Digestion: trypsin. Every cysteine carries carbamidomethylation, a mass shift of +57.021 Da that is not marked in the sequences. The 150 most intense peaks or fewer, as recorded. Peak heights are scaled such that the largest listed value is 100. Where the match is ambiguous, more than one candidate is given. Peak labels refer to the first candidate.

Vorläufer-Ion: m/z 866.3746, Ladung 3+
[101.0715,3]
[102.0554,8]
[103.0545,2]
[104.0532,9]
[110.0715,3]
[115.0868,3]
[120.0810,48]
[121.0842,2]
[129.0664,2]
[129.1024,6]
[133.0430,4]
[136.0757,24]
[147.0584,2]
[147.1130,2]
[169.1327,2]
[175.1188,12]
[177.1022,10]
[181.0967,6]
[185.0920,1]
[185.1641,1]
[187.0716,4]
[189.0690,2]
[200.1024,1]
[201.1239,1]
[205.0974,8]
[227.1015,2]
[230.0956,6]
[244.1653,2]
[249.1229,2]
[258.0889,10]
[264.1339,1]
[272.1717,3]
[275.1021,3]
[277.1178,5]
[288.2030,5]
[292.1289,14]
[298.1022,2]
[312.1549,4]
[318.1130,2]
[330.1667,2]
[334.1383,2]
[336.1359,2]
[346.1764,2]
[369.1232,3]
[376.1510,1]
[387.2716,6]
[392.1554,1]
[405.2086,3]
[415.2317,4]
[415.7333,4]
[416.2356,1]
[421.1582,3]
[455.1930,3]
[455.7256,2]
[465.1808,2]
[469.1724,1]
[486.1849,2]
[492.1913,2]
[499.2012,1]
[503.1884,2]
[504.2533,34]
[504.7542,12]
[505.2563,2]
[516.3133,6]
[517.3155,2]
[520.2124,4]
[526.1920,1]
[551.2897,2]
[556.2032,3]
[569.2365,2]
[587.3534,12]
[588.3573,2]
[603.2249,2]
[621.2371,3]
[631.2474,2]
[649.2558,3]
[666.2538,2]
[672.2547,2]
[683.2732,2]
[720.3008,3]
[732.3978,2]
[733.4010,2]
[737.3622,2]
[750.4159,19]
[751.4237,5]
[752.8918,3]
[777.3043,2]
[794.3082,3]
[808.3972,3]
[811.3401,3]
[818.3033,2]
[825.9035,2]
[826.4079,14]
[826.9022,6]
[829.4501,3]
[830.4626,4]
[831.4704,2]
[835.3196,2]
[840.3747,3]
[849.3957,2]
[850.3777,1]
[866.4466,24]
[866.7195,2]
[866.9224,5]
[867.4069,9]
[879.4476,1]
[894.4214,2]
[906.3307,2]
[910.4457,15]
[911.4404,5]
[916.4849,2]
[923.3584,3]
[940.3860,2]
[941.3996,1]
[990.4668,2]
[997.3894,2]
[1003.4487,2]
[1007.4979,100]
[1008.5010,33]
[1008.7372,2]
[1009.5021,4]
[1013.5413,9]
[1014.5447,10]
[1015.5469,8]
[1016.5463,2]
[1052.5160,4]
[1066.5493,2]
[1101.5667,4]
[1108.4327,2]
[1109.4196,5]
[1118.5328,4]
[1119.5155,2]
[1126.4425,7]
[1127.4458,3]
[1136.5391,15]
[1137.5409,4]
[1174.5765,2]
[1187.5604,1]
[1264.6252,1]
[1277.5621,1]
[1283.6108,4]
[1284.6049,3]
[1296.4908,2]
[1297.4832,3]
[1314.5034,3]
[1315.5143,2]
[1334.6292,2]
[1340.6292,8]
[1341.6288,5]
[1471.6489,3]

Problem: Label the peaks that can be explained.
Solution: 175.1188 y1 | 288.2030 y2 | 387.2716 y3 | 516.3133 y4 | 587.3534 y5 | 750.4159 y6 | 910.4457 y7 | 455.7256 y7²⁺ | 1007.4979 y8 | 504.2533 y8²⁺ | 1136.5391 y9 | 1283.6108 y10 | 1340.6292 y11 | 292.1289 b2 | 455.1930 b3 | 569.2365 b5 | 683.2732 b6 | 811.3401 b7 | 940.3860 b8 | 1126.4425 b10 | 1314.5034 b12 | 732.3978 y6-H2O | 990.4668 y8-NH3 | 1118.5328 y9-H2O | 1119.5155 y9-NH3 | 275.1021 b2-NH3 | 666.2538 b6-NH3 | 794.3082 b7-NH3 | 923.3584 b8-NH3 | 1108.4327 b10-H2O | 1109.4196 b10-NH3 | 1296.4908 b12-H2O | 1297.4832 b12-NH3 | 264.1339 a2 | 177.1022 internal-GF-CO | 187.0716 internal-EG | 189.0690 internal-MG | 205.0974 internal-GF | 227.1015 internal-EP | 230.0956 internal-PC-CO | 249.1229 internal-FE-CO | 258.0889 internal-PC | 277.1178 internal-FE | 318.1130 internal-GEM | 334.1383 internal-GFE | 336.1359 internal-MGF | 392.1554 internal-YGGN | 465.1808 internal-EMGF | 492.1913 internal-PCYA | 621.2371 internal-PCYAE | 720.3008 internal-PCYAEV | 101.0715 Q immonium | 102.0554 E immonium | 104.0532 M immonium | 120.0810 F immonium | 133.0430 C(cam) immonium | 136.0757 Y immonium | 121.0842 F immonium+i | 504.7542 y8²⁺+i | 505.2563 y8²⁺+2i | 517.3155 y4+i | 588.3573 y5+i | 733.4010 y6-H2O+i | 751.4237 y6+i | 1008.5010 y8+i | 1009.5021 y8+2i | 1127.4458 b10+i | 1137.5409 y9+i | 1284.6049 y10+i | 1315.5143 b12+i | 1341.6288 y11+i

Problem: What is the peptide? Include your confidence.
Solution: YQYGGNQEGEMGFEPCYAEVLR, 0.99